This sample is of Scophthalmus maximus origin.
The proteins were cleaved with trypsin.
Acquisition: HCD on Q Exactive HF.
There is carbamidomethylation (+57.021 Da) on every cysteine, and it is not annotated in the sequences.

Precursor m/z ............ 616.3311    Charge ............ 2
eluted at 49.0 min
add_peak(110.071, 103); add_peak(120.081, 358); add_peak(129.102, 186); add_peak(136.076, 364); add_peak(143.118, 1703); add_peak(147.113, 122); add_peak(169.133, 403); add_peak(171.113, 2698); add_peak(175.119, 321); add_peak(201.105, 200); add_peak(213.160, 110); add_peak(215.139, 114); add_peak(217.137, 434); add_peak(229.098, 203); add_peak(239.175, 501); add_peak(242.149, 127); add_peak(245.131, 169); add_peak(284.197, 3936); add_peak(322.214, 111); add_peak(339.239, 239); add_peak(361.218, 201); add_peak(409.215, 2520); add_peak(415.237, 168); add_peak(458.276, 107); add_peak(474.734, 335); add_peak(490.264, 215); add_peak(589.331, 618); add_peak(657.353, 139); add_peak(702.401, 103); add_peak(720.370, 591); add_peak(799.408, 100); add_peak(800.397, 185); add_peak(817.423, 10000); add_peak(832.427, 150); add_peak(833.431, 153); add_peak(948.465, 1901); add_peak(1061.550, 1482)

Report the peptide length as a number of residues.
11 residues long.

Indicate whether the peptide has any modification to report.
Nope.

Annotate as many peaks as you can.
817.423	y7
284.197	b3
171.113	b2
409.215	y7++
948.465	y8
143.118	a2
1061.550	y9
589.331	y5
720.370	y6
217.137	int(LM-CO)
474.734	y8++
175.119	y1
490.264	y4
361.218	y3
800.397	y7-NH3
245.131	int(LM)
415.237	b4
213.160	int(VL)
799.408	y7-H2O

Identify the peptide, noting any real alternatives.
1. AVLMPMVESVR (0.99)

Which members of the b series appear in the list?
b2, b3 and b4.

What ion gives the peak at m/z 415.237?
m/z 415.237 is b4: the first 4 residues (AVLM), charge 1+.

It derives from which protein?
Apolipoprotein AI (F2P81_017461, A0A2U9B5W9), residues 181 to 191 (not unique: other genes encoding it, 1).